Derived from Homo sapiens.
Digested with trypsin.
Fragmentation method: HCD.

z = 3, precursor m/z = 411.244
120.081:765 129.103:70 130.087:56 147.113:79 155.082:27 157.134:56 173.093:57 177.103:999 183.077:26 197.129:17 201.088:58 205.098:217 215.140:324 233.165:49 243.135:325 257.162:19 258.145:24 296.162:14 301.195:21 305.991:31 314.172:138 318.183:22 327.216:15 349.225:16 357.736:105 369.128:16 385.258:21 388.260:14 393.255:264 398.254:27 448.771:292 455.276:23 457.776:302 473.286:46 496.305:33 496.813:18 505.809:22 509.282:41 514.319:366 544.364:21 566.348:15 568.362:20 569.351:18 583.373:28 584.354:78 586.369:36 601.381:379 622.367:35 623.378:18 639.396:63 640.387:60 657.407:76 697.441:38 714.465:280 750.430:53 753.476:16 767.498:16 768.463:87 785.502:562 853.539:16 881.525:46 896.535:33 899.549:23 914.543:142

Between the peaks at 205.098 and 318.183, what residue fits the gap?
Subtraction gives 113.085, which matches the residue mass of leucine or isoleucine (L/I) (113.084).

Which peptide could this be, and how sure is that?
GFLEALGRLQK
Probability correct: 0.99

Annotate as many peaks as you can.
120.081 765 immonium F
129.103 70 y1-18
130.087 56 y1-17
147.113 79 y1
155.082 27 unknown
157.134 56 unknown
173.093 57 internal EA-28
177.103 999 a2
183.077 26 internal EA-18
197.129 17 unknown
201.088 58 internal EA
205.098 217 b2
215.140 324 internal LE-28
233.165 49 unknown
243.135 325 internal LE
257.162 19 y2-18
258.145 24 y2-17
296.162 14 internal LEA-18
301.195 21 y5(2+)
305.991 31 unknown
314.172 138 internal LEA
318.183 22 b3
327.216 15 internal LGR
349.225 16 y6-17(2+)
357.736 105 y6(2+)
369.128 16 unknown
385.258 21 unknown
388.260 14 y3
393.255 264 y7(2+)
398.254 27 internal RLQ
448.771 292 y8-18(2+)
455.276 23 internal GRLQ
457.776 302 y8(2+)
473.286 46 unknown
496.305 33 unknown
496.813 18 unknown
505.809 22 y9-17(2+)
509.282 41 unknown
514.319 366 y9(2+)
544.364 21 y4
566.348 15 unknown
568.362 20 unknown
569.351 18 unknown
583.373 28 unknown
584.354 78 y5-17
586.369 36 unknown
601.381 379 y5
622.367 35 unknown
623.378 18 unknown
639.396 63 unknown
640.387 60 unknown
657.407 76 unknown
697.441 38 y6-17
714.465 280 y6
750.430 53 unknown
753.476 16 unknown
767.498 16 unknown
768.463 87 unknown
785.502 562 y7
853.539 16 unknown
881.525 46 unknown
896.535 33 y8-18
899.549 23 unknown
914.543 142 y8

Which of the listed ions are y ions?
y1, y3, y4, y5, y6, y7, y8 and y9.